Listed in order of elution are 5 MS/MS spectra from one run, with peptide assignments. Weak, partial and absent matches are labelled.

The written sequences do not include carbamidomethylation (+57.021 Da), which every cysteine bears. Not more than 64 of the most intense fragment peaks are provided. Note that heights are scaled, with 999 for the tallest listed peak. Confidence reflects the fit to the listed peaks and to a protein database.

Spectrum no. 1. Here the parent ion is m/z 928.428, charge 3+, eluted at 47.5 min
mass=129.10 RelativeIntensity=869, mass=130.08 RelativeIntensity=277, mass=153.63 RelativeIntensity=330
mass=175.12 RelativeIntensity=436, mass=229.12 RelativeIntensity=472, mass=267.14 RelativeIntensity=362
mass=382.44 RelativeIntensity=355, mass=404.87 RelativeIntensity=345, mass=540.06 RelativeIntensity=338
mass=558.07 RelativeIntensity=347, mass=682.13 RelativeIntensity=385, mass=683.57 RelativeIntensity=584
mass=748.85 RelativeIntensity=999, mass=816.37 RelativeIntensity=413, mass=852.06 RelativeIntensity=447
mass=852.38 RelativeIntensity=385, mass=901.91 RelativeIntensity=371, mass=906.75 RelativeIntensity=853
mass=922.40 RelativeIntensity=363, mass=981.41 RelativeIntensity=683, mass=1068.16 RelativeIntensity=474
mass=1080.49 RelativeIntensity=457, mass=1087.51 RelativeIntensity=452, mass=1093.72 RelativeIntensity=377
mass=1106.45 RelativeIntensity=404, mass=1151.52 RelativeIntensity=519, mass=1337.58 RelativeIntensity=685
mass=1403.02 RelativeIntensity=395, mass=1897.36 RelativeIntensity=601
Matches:
#1 VETNKEAGEEETKDAAVDTEM(ox)QVSR via the M+1 peak	0.65
#2 VETN(deam)KEAGEEETKDAAVDTEM(ox)QVSR	0.20
Either deamidation, or the instrument picked a heavier isotope.
Fragment assignments (best match):
mass=129.10 RelativeIntensity=869 assignment=none, mass=130.08 RelativeIntensity=277 assignment=none, mass=153.63 RelativeIntensity=330 assignment=none
mass=175.12 RelativeIntensity=436 assignment=y1, mass=229.12 RelativeIntensity=472 assignment=b2, mass=267.14 RelativeIntensity=362 assignment=none
mass=382.44 RelativeIntensity=355 assignment=none, mass=404.87 RelativeIntensity=345 assignment=none, mass=540.06 RelativeIntensity=338 assignment=none
mass=558.07 RelativeIntensity=347 assignment=none, mass=682.13 RelativeIntensity=385 assignment=none, mass=683.57 RelativeIntensity=584 assignment=none
mass=748.85 RelativeIntensity=999 assignment=none, mass=816.37 RelativeIntensity=413 assignment=b15^2, mass=852.06 RelativeIntensity=447 assignment=none
mass=852.38 RelativeIntensity=385 assignment=none, mass=901.91 RelativeIntensity=371 assignment=none, mass=906.75 RelativeIntensity=853 assignment=parent-64^3
mass=922.40 RelativeIntensity=363 assignment=parent-17^3, mass=981.41 RelativeIntensity=683 assignment=y8, mass=1068.16 RelativeIntensity=474 assignment=none
mass=1080.49 RelativeIntensity=457 assignment=y9, mass=1087.51 RelativeIntensity=452 assignment=b10, mass=1093.72 RelativeIntensity=377 assignment=none
mass=1106.45 RelativeIntensity=404 assignment=none, mass=1151.52 RelativeIntensity=519 assignment=y10, mass=1337.58 RelativeIntensity=685 assignment=y12
mass=1403.02 RelativeIntensity=395 assignment=none, mass=1897.36 RelativeIntensity=601 assignment=none

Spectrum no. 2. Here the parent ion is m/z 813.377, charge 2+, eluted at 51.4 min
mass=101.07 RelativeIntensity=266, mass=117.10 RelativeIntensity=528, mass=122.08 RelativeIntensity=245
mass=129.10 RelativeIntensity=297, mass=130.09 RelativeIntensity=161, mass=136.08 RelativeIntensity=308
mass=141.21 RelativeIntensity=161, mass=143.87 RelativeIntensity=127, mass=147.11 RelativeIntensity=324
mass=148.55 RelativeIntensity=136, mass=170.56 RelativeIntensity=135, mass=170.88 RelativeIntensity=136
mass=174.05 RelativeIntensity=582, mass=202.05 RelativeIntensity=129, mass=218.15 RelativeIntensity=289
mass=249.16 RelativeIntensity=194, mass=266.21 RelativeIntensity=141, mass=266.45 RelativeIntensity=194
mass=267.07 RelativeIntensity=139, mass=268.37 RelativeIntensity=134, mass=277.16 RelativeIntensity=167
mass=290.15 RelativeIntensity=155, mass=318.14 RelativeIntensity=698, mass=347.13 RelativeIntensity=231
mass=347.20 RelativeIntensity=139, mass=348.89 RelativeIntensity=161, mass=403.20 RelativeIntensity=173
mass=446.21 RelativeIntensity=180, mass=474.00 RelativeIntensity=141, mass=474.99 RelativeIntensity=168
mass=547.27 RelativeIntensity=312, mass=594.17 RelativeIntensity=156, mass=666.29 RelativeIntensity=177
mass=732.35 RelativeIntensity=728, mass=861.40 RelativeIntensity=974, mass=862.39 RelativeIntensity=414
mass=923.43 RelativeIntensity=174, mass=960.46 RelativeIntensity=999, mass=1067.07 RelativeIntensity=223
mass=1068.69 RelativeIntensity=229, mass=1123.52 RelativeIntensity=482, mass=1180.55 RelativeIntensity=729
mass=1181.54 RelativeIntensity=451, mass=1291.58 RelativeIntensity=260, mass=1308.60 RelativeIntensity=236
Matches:
#1 VW(diox)QGYVEGQAEEAK	0.90
Modifications: dioxidation on W2 | Backbone bonds with an ion: 9 of 13 | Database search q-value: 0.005
Fragment assignments:
mass=101.07 RelativeIntensity=266 assignment=immonium Q, mass=117.10 RelativeIntensity=528 assignment=none, mass=122.08 RelativeIntensity=245 assignment=none
mass=129.10 RelativeIntensity=297 assignment=y1-18, mass=130.09 RelativeIntensity=161 assignment=y1-17, mass=136.08 RelativeIntensity=308 assignment=immonium Y
mass=141.21 RelativeIntensity=161 assignment=none, mass=143.87 RelativeIntensity=127 assignment=none, mass=147.11 RelativeIntensity=324 assignment=y1
mass=148.55 RelativeIntensity=136 assignment=none, mass=170.56 RelativeIntensity=135 assignment=none, mass=170.88 RelativeIntensity=136 assignment=none
mass=174.05 RelativeIntensity=582 assignment=none, mass=202.05 RelativeIntensity=129 assignment=none, mass=218.15 RelativeIntensity=289 assignment=y2
mass=249.16 RelativeIntensity=194 assignment=none, mass=266.21 RelativeIntensity=141 assignment=none, mass=266.45 RelativeIntensity=194 assignment=none
mass=267.07 RelativeIntensity=139 assignment=none, mass=268.37 RelativeIntensity=134 assignment=none, mass=277.16 RelativeIntensity=167 assignment=none
mass=290.15 RelativeIntensity=155 assignment=a2, mass=318.14 RelativeIntensity=698 assignment=b2, mass=347.13 RelativeIntensity=231 assignment=int W(diox)Q
mass=347.20 RelativeIntensity=139 assignment=none, mass=348.89 RelativeIntensity=161 assignment=none, mass=403.20 RelativeIntensity=173 assignment=none
mass=446.21 RelativeIntensity=180 assignment=b3, mass=474.00 RelativeIntensity=141 assignment=none, mass=474.99 RelativeIntensity=168 assignment=none
mass=547.27 RelativeIntensity=312 assignment=y5, mass=594.17 RelativeIntensity=156 assignment=none, mass=666.29 RelativeIntensity=177 assignment=b5
mass=732.35 RelativeIntensity=728 assignment=y7, mass=861.40 RelativeIntensity=974 assignment=y8, mass=862.39 RelativeIntensity=414 assignment=none
mass=923.43 RelativeIntensity=174 assignment=none, mass=960.46 RelativeIntensity=999 assignment=y9, mass=1067.07 RelativeIntensity=223 assignment=none
mass=1068.69 RelativeIntensity=229 assignment=none, mass=1123.52 RelativeIntensity=482 assignment=y10, mass=1180.55 RelativeIntensity=729 assignment=y11
mass=1181.54 RelativeIntensity=451 assignment=none, mass=1291.58 RelativeIntensity=260 assignment=y12-17, mass=1308.60 RelativeIntensity=236 assignment=y12

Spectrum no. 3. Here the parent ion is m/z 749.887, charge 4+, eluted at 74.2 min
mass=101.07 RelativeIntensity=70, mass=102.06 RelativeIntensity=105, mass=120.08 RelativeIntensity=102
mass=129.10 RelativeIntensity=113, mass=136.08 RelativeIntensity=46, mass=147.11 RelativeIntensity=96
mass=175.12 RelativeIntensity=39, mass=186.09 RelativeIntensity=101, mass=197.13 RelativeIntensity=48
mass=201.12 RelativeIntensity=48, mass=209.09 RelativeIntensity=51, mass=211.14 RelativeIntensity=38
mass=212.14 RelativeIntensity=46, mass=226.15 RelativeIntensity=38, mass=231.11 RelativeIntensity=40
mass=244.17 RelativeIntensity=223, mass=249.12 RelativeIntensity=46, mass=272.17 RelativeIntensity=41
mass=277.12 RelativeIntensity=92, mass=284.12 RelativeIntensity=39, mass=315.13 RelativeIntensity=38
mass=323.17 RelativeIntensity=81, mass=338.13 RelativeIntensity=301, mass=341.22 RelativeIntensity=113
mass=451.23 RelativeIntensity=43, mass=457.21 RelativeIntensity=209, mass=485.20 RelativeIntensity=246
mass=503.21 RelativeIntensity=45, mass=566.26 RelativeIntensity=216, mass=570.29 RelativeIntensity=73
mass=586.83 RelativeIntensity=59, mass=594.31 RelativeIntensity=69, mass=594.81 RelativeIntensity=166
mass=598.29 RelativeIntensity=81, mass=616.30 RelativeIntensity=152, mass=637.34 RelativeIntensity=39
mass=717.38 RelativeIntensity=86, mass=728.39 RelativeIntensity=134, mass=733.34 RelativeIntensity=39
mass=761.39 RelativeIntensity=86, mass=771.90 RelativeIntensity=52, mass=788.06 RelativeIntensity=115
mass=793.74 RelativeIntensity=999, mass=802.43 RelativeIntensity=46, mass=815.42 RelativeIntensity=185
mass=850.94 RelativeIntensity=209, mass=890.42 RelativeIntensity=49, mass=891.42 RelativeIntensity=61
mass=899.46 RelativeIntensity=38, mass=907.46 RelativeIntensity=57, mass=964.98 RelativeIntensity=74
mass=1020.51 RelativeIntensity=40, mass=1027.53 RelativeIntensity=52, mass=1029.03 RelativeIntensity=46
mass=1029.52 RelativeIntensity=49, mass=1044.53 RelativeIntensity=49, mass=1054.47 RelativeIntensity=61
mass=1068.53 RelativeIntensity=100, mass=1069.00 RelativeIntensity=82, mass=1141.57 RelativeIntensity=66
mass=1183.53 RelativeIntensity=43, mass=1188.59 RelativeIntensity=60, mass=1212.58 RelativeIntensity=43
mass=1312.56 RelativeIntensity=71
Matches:
#1 EPEFIPPQQDIASSPADKEIKEETAPK via the M+2 peak	0.90
Modifications: none | Backbone bonds with an ion: 14 of 26 | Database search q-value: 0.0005
Fragment assignments:
mass=101.07 RelativeIntensity=70 assignment=immonium Q, mass=102.06 RelativeIntensity=105 assignment=a1, mass=120.08 RelativeIntensity=102 assignment=immonium F
mass=129.10 RelativeIntensity=113 assignment=y1-18, mass=136.08 RelativeIntensity=46 assignment=none, mass=147.11 RelativeIntensity=96 assignment=y1
mass=175.12 RelativeIntensity=39 assignment=none, mass=186.09 RelativeIntensity=101 assignment=none, mass=197.13 RelativeIntensity=48 assignment=none
mass=201.12 RelativeIntensity=48 assignment=none, mass=209.09 RelativeIntensity=51 assignment=b2-18, mass=211.14 RelativeIntensity=38 assignment=int IP
mass=212.14 RelativeIntensity=46 assignment=none, mass=226.15 RelativeIntensity=38 assignment=y2-18, mass=231.11 RelativeIntensity=40 assignment=none
mass=244.17 RelativeIntensity=223 assignment=y2, mass=249.12 RelativeIntensity=46 assignment=int EF-28, mass=272.17 RelativeIntensity=41 assignment=none
mass=277.12 RelativeIntensity=92 assignment=int EF, mass=284.12 RelativeIntensity=39 assignment=int PAD, mass=315.13 RelativeIntensity=38 assignment=none
mass=323.17 RelativeIntensity=81 assignment=int PPQ, mass=338.13 RelativeIntensity=301 assignment=b3-18, mass=341.22 RelativeIntensity=113 assignment=none
mass=451.23 RelativeIntensity=43 assignment=int PPQQ, mass=457.21 RelativeIntensity=209 assignment=none, mass=485.20 RelativeIntensity=246 assignment=b4-18
mass=503.21 RelativeIntensity=45 assignment=b4, mass=566.26 RelativeIntensity=216 assignment=int PPQQD, mass=570.29 RelativeIntensity=73 assignment=none
mass=586.83 RelativeIntensity=59 assignment=y10^2, mass=594.31 RelativeIntensity=69 assignment=none, mass=594.81 RelativeIntensity=166 assignment=none
mass=598.29 RelativeIntensity=81 assignment=b5-18, mass=616.30 RelativeIntensity=152 assignment=b5, mass=637.34 RelativeIntensity=39 assignment=none
mass=717.38 RelativeIntensity=86 assignment=none, mass=728.39 RelativeIntensity=134 assignment=y13^2, mass=733.34 RelativeIntensity=39 assignment=none
mass=761.39 RelativeIntensity=86 assignment=y21^3, mass=771.90 RelativeIntensity=52 assignment=y14^2, mass=788.06 RelativeIntensity=115 assignment=none
mass=793.74 RelativeIntensity=999 assignment=y22^3, mass=802.43 RelativeIntensity=46 assignment=y7, mass=815.42 RelativeIntensity=185 assignment=y15^2
mass=850.94 RelativeIntensity=209 assignment=y16^2, mass=890.42 RelativeIntensity=49 assignment=none, mass=891.42 RelativeIntensity=61 assignment=none
mass=899.46 RelativeIntensity=38 assignment=none, mass=907.46 RelativeIntensity=57 assignment=y17^2, mass=964.98 RelativeIntensity=74 assignment=y18^2
mass=1020.51 RelativeIntensity=40 assignment=y19-17^2, mass=1027.53 RelativeIntensity=52 assignment=y9-17, mass=1029.03 RelativeIntensity=46 assignment=y19^2
mass=1029.52 RelativeIntensity=49 assignment=none, mass=1044.53 RelativeIntensity=49 assignment=none, mass=1054.47 RelativeIntensity=61 assignment=none
mass=1068.53 RelativeIntensity=100 assignment=none, mass=1069.00 RelativeIntensity=82 assignment=none, mass=1141.57 RelativeIntensity=66 assignment=y21^2
mass=1183.53 RelativeIntensity=43 assignment=none, mass=1188.59 RelativeIntensity=60 assignment=none, mass=1212.58 RelativeIntensity=43 assignment=none
mass=1312.56 RelativeIntensity=71 assignment=none

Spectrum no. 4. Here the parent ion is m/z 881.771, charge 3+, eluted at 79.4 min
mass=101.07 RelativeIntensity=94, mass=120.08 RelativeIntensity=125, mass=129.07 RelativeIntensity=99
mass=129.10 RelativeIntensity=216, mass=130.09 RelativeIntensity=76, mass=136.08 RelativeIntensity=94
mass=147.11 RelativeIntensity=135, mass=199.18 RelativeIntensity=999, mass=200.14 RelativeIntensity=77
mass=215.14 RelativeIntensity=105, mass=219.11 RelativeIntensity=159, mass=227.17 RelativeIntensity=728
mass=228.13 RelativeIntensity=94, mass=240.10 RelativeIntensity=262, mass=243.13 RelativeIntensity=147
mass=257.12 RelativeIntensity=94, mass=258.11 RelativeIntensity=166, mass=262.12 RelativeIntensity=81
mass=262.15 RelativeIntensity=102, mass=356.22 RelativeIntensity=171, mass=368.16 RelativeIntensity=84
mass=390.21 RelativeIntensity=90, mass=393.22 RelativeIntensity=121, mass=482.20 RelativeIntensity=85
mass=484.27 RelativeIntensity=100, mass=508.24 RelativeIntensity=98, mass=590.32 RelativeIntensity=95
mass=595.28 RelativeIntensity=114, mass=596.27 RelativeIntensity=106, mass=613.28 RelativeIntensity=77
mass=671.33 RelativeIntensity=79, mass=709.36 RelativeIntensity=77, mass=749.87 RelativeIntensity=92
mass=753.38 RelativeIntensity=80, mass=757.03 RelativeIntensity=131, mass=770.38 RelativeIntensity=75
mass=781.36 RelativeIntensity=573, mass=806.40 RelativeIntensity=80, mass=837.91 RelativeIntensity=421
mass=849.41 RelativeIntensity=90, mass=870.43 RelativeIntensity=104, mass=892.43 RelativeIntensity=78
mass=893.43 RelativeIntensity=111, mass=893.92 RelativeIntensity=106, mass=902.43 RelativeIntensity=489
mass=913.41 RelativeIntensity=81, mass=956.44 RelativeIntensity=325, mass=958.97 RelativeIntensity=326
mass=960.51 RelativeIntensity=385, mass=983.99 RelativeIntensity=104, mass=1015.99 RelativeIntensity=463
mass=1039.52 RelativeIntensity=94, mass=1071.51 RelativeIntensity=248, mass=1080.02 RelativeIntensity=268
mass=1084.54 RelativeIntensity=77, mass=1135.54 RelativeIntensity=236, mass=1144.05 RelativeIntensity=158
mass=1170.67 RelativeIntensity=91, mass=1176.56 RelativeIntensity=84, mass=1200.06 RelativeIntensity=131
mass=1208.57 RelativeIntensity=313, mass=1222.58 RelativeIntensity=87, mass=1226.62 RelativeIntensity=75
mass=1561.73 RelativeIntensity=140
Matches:
#1 LLEQQNLEIGYDAAKGEYVDM(ox)VK via the M+1 peak	0.99
Modifications: oxidation on M21 | Backbone bonds with an ion: 15 of 22 | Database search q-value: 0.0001
Fragment assignments:
mass=101.07 RelativeIntensity=94 assignment=immonium Q, mass=120.08 RelativeIntensity=125 assignment=none, mass=129.07 RelativeIntensity=99 assignment=none
mass=129.10 RelativeIntensity=216 assignment=y1-18, mass=130.09 RelativeIntensity=76 assignment=y1-17, mass=136.08 RelativeIntensity=94 assignment=immonium Y
mass=147.11 RelativeIntensity=135 assignment=y1, mass=199.18 RelativeIntensity=999 assignment=a2, mass=200.14 RelativeIntensity=77 assignment=int AK
mass=215.14 RelativeIntensity=105 assignment=int LE-28, mass=219.11 RelativeIntensity=159 assignment=none, mass=227.17 RelativeIntensity=728 assignment=b2
mass=228.13 RelativeIntensity=94 assignment=int NL, mass=240.10 RelativeIntensity=262 assignment=int EQ-18, mass=243.13 RelativeIntensity=147 assignment=int LE
mass=257.12 RelativeIntensity=94 assignment=int QQ, mass=258.11 RelativeIntensity=166 assignment=int EQ, mass=262.12 RelativeIntensity=81 assignment=none
mass=262.15 RelativeIntensity=102 assignment=none, mass=356.22 RelativeIntensity=171 assignment=b3, mass=368.16 RelativeIntensity=84 assignment=none
mass=390.21 RelativeIntensity=90 assignment=none, mass=393.22 RelativeIntensity=121 assignment=y3, mass=482.20 RelativeIntensity=85 assignment=none
mass=484.27 RelativeIntensity=100 assignment=b4, mass=508.24 RelativeIntensity=98 assignment=y4, mass=590.32 RelativeIntensity=95 assignment=none
mass=595.28 RelativeIntensity=114 assignment=none, mass=596.27 RelativeIntensity=106 assignment=none, mass=613.28 RelativeIntensity=77 assignment=none
mass=671.33 RelativeIntensity=79 assignment=y12^2, mass=709.36 RelativeIntensity=77 assignment=b6-17, mass=749.87 RelativeIntensity=92 assignment=none
mass=753.38 RelativeIntensity=80 assignment=none, mass=757.03 RelativeIntensity=131 assignment=none, mass=770.38 RelativeIntensity=75 assignment=y6
mass=781.36 RelativeIntensity=573 assignment=y14^2, mass=806.40 RelativeIntensity=80 assignment=none, mass=837.91 RelativeIntensity=421 assignment=y15^2
mass=849.41 RelativeIntensity=90 assignment=none, mass=870.43 RelativeIntensity=104 assignment=y16-64^2, mass=892.43 RelativeIntensity=78 assignment=none
mass=893.43 RelativeIntensity=111 assignment=y16-18^2, mass=893.92 RelativeIntensity=106 assignment=y16-17^2, mass=902.43 RelativeIntensity=489 assignment=y16^2
mass=913.41 RelativeIntensity=81 assignment=none, mass=956.44 RelativeIntensity=325 assignment=y8, mass=958.97 RelativeIntensity=326 assignment=y17^2
mass=960.51 RelativeIntensity=385 assignment=none, mass=983.99 RelativeIntensity=104 assignment=y18-64^2, mass=1015.99 RelativeIntensity=463 assignment=y18^2
mass=1039.52 RelativeIntensity=94 assignment=none, mass=1071.51 RelativeIntensity=248 assignment=y19-17^2, mass=1080.02 RelativeIntensity=268 assignment=y19^2
mass=1084.54 RelativeIntensity=77 assignment=y9, mass=1135.54 RelativeIntensity=236 assignment=y20-17^2, mass=1144.05 RelativeIntensity=158 assignment=y20^2
mass=1170.67 RelativeIntensity=91 assignment=none, mass=1176.56 RelativeIntensity=84 assignment=y21-64^2, mass=1200.06 RelativeIntensity=131 assignment=y21-17^2
mass=1208.57 RelativeIntensity=313 assignment=y21^2, mass=1222.58 RelativeIntensity=87 assignment=none, mass=1226.62 RelativeIntensity=75 assignment=none
mass=1561.73 RelativeIntensity=140 assignment=y14

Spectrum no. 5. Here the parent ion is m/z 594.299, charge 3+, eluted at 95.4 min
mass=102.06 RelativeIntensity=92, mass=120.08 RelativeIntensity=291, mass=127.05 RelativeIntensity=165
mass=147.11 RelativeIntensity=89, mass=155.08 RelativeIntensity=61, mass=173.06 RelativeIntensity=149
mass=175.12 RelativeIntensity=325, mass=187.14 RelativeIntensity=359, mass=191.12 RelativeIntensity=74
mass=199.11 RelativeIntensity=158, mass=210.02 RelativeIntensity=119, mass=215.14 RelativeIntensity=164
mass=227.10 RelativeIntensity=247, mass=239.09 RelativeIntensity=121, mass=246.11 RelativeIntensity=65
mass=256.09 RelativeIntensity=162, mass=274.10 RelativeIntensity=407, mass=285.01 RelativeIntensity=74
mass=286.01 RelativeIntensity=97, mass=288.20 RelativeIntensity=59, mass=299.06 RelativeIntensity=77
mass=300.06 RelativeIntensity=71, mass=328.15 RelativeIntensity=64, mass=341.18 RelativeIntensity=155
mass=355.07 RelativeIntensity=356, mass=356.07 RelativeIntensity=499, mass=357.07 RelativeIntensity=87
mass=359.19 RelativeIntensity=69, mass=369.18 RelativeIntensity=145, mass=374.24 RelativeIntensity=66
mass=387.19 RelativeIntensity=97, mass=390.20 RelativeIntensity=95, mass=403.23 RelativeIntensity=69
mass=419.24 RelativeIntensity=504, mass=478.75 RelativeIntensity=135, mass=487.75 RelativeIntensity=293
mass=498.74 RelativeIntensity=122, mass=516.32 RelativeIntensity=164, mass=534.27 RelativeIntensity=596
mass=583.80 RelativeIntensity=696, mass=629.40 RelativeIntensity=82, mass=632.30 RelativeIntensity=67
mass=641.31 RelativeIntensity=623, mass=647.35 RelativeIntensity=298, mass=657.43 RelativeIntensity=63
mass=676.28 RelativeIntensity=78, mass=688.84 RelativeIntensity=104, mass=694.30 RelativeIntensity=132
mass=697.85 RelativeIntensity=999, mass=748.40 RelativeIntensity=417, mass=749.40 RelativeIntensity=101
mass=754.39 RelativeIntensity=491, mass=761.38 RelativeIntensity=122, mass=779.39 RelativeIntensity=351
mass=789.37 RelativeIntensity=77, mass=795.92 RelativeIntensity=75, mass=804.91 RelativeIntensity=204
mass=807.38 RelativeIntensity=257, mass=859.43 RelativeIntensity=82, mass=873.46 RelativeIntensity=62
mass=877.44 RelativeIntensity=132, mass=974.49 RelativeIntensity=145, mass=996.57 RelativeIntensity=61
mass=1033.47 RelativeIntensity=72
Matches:
#1 GDTLIDGIPETLDMLR + a sodium ion in place of a proton (+21.982 Da) (site open)	0.90
Fragment assignments:
mass=102.06 RelativeIntensity=92 assignment=immonium E, mass=120.08 RelativeIntensity=291 assignment=none, mass=127.05 RelativeIntensity=165 assignment=none
mass=147.11 RelativeIntensity=89 assignment=none, mass=155.08 RelativeIntensity=61 assignment=none, mass=173.06 RelativeIntensity=149 assignment=b2
mass=175.12 RelativeIntensity=325 assignment=y1, mass=187.14 RelativeIntensity=359 assignment=int TL-28, mass=191.12 RelativeIntensity=74 assignment=none
mass=199.11 RelativeIntensity=158 assignment=int PE-28, mass=210.02 RelativeIntensity=119 assignment=none, mass=215.14 RelativeIntensity=164 assignment=int TL
mass=227.10 RelativeIntensity=247 assignment=int PE, mass=239.09 RelativeIntensity=121 assignment=none, mass=246.11 RelativeIntensity=65 assignment=a3
mass=256.09 RelativeIntensity=162 assignment=b3-18, mass=274.10 RelativeIntensity=407 assignment=b3, mass=285.01 RelativeIntensity=74 assignment=none
mass=286.01 RelativeIntensity=97 assignment=none, mass=288.20 RelativeIntensity=59 assignment=y2, mass=299.06 RelativeIntensity=77 assignment=none
mass=300.06 RelativeIntensity=71 assignment=none, mass=328.15 RelativeIntensity=64 assignment=int PET, mass=341.18 RelativeIntensity=155 assignment=none
mass=355.07 RelativeIntensity=356 assignment=none, mass=356.07 RelativeIntensity=499 assignment=none, mass=357.07 RelativeIntensity=87 assignment=none
mass=359.19 RelativeIntensity=69 assignment=a4, mass=369.18 RelativeIntensity=145 assignment=b4-18, mass=374.24 RelativeIntensity=66 assignment=none
mass=387.19 RelativeIntensity=97 assignment=b4, mass=390.20 RelativeIntensity=95 assignment=none, mass=403.23 RelativeIntensity=69 assignment=none
mass=419.24 RelativeIntensity=504 assignment=y3, mass=478.75 RelativeIntensity=135 assignment=y8-18^2, mass=487.75 RelativeIntensity=293 assignment=y8^2
mass=498.74 RelativeIntensity=122 assignment=none, mass=516.32 RelativeIntensity=164 assignment=none, mass=534.27 RelativeIntensity=596 assignment=y4
mass=583.80 RelativeIntensity=696 assignment=none, mass=629.40 RelativeIntensity=82 assignment=none, mass=632.30 RelativeIntensity=67 assignment=y11-18^2
mass=641.31 RelativeIntensity=623 assignment=y11^2, mass=647.35 RelativeIntensity=298 assignment=y5, mass=657.43 RelativeIntensity=63 assignment=none
mass=676.28 RelativeIntensity=78 assignment=b7-18, mass=688.84 RelativeIntensity=104 assignment=y12-18^2, mass=694.30 RelativeIntensity=132 assignment=b7
mass=697.85 RelativeIntensity=999 assignment=y12^2, mass=748.40 RelativeIntensity=417 assignment=y6, mass=749.40 RelativeIntensity=101 assignment=none
mass=754.39 RelativeIntensity=491 assignment=y13^2, mass=761.38 RelativeIntensity=122 assignment=none, mass=779.39 RelativeIntensity=351 assignment=a8
mass=789.37 RelativeIntensity=77 assignment=b8-18, mass=795.92 RelativeIntensity=75 assignment=y14-18^2, mass=804.91 RelativeIntensity=204 assignment=y14^2
mass=807.38 RelativeIntensity=257 assignment=b8, mass=859.43 RelativeIntensity=82 assignment=y7-18, mass=873.46 RelativeIntensity=62 assignment=none
mass=877.44 RelativeIntensity=132 assignment=y7, mass=974.49 RelativeIntensity=145 assignment=y8, mass=996.57 RelativeIntensity=61 assignment=none
mass=1033.47 RelativeIntensity=72 assignment=b10

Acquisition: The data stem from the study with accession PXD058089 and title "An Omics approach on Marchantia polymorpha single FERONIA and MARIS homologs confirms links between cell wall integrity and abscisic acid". Taxon: Marchantia polymorpha. Sample details: run type: fraction series; material: thallus with rhizoids; pooled conditions: Tak-1, Tak-2, Mpfer-1, Mpmri-1; extract: strong cation exchange fractionation; fraction: SCX fraction 6. Digestion: trypsin. Precursors were fragmented using HCD; instrument: Q Exactive Plus.